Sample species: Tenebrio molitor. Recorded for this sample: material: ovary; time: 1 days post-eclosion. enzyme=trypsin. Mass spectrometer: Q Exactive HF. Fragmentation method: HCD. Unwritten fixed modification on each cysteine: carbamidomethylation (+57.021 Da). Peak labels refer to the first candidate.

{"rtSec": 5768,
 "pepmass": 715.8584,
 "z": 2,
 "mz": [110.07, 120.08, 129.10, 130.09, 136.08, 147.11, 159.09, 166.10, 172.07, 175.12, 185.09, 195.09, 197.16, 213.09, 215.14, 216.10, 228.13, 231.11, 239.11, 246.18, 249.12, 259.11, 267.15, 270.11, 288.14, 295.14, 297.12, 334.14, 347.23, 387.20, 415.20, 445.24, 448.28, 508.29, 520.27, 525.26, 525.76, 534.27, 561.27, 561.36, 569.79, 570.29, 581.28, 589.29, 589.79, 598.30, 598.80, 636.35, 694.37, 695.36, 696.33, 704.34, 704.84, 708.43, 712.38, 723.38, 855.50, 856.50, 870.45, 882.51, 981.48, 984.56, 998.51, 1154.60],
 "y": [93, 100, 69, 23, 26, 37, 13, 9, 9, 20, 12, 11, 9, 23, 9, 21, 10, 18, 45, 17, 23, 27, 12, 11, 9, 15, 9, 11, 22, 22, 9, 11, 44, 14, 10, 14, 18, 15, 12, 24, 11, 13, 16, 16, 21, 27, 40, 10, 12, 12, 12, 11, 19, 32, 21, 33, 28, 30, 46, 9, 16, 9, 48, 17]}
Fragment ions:
175.12  y1 +R
508.29  y4 +GYL
636.35  y5 +Q
723.38  y6 +S
870.45  y7 +F
998.51  y8 +Q
1154.60  y10 +GV
334.14  b3 +EFG
981.48  y8-NH3
259.11  b2-H2O
415.20  b4-H2O
249.12  a2
120.08  immonium F
136.08  immonium Y
Possible sequences: {"EFGVQFSQGYLR": 0.99}
Modifications: none
Formula: C66H95N17O19
Theoretical neutral mass: 1429.6990 Da
Error: +2.3 ppm
Matched intensity: 28%
Measured neutral mass: 1429.702 Da